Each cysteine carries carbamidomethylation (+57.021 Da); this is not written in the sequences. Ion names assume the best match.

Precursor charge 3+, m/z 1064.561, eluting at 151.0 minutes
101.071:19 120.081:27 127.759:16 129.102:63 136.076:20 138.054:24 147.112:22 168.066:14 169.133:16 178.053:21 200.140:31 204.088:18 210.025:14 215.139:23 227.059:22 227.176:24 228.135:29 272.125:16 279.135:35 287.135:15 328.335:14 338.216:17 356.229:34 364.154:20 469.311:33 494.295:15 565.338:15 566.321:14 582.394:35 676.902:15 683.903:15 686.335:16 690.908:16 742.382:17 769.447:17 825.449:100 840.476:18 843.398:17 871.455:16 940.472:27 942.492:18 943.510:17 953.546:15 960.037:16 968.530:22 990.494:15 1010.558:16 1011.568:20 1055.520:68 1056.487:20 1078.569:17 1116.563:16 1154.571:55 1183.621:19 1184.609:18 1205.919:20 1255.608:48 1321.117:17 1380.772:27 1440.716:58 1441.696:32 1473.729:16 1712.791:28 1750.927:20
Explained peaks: {"y1": 147.112, "y4": 494.295, "y5": 565.338, "y7": 825.449, "y8": 940.472, "y10": 1154.571, "y11": 1255.608, "y13": 1440.716, "b3": 356.229, "b4": 469.311, "b5": 582.394, "b7": 840.476, "b12++": 690.908, "b18++": 968.530, "b22++": 1183.621, "y1-H2O": 129.102, "b3-H2O": 338.216, "b18-NH3++": 960.037, "b19-NH3++": 1010.558, "int. NI-CO": 200.140, "int. II": 227.176, "int. NI": 228.135, "int. VGD": 272.125, "int. GQT": 287.135, "imm(Q)": 101.071, "imm(F)": 120.081, "imm(Y)": 136.076}
Suggested sequence: KNIILEEGKEILVGDVGQTVDDPYATFVK as its M+1 isotope [0.75]; or KNIILEEGKEILVGDVGQ(deam)TVDDPYATFVK [0.10]; or something else [0.15]
A deamidated peptide is hard to tell from a heavier isotope of the unmodified one.
Protein: Cofilin-1 (CFL1, P23528)
Location: 45-73
Observed mass: 3190.661 Da (M+1 peak)

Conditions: Origin (species): Homo sapiens. Sample conditions: material: brain; extract: sarkosyl-insoluble fraction; method: label-free LC-MS/MS, Q Exactive Plus. Enzymatic digestion was performed using trypsin. Fragmentation mode: HCD.